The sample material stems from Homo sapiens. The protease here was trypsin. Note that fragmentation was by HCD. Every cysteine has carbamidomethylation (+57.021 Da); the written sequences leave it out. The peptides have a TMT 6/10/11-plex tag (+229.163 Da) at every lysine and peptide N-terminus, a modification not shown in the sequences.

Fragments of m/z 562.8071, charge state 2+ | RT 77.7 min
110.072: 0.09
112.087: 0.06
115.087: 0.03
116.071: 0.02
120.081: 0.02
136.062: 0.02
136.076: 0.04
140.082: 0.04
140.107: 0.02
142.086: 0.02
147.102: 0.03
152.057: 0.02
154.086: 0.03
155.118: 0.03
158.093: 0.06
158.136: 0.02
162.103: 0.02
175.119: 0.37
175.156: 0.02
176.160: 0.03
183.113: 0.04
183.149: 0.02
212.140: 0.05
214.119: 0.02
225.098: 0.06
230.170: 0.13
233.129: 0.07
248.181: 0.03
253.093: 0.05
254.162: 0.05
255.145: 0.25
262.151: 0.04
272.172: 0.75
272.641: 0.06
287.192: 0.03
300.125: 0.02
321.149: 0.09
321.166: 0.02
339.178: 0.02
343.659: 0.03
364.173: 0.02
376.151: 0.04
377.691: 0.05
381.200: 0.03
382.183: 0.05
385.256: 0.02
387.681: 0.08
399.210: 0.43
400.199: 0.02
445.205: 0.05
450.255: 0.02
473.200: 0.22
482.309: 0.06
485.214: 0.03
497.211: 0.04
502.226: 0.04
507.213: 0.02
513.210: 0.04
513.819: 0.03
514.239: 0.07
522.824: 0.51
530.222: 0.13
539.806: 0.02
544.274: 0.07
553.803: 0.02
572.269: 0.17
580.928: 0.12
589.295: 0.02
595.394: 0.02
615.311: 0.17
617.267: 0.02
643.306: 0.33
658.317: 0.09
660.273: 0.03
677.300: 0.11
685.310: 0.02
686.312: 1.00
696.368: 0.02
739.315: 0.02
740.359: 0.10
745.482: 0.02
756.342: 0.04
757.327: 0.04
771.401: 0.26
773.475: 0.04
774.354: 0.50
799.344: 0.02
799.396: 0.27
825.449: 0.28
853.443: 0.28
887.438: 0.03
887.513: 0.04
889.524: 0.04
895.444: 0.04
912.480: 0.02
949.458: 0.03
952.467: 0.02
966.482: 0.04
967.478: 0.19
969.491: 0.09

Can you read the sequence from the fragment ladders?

The 2+ precursor at m/z 562.8071 corresponds to a neutral mass of 1123.600 Da.

From a start of water plus a proton (19.018), the y ions read from the C-terminal end:
y1 175.119: +156.101 = R
y2 272.172: +97.053 = P
y3 385.256: +113.084 = L/I
y4 482.309: +97.053 = P
y5 595.394: +113.085 = L/I
Remaining mass between the last y ion and MH+: 529.21 = a gap, not read here

In the b series, reading runs from the N-terminus and begins at a proton (1.007):
b1 287.192: +286.185 = G with the terminal +229.16
b2 530.222: +243.030 = Y(+79.97)
b3 643.306: +113.084 = L/I
b4 740.359: +97.053 = P
b5 853.443: +113.084 = L/I
Mass difference, last b ion to MH+ minus H2O: 253.15 = possibly P + R (order not shown)

Sequence matched: GY[+79.9663]LPLPR (theoretical mass 1123.599 Da). Telling L from I takes more than these masses.

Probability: 99%
Ion assignments:
imm(R-NH3): 112.087
imm(Y): 136.076
y1-NH3: 158.093
y1: 175.119
intact tag: 230.170
y2-H2O: 254.162
y2-NH3: 255.145
y2: 272.172
b1: 287.192
y3: 385.256
y4: 482.309
a2: 502.226
precursor-H3PO4 2+: 513.819
b2: 530.222
precursor-H2O 2+: 553.803
y5: 595.394
a3: 615.311
b3: 643.306
b4: 740.359
a5: 825.449
b5: 853.443